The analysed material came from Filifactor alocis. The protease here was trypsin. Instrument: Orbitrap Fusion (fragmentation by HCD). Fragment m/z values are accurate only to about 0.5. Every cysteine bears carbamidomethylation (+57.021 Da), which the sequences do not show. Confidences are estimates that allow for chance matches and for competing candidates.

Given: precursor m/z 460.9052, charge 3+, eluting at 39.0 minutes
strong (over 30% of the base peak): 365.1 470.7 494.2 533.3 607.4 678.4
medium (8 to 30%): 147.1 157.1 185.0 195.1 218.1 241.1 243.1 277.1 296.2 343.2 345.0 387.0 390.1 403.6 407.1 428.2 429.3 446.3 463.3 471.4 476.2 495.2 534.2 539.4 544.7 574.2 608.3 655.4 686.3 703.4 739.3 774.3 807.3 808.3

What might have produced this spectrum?
#1 KSETQEAIEFAK (near certain)

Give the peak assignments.
147.1 is y1, 218.1 is y2, 343.2 is b6-H2O++, 345.0 is b3, 365.1 is y3, 428.2 is b4-H2O, 446.3 is b4, 476.2 is y4-H2O, 494.2 is y4, 495.2 is y4 13C, 574.2 is b5, 607.4 is y5, 608.3 is y5 13C, 678.4 is y6, 703.4 is b6, 774.3 is b7, 807.3 is y7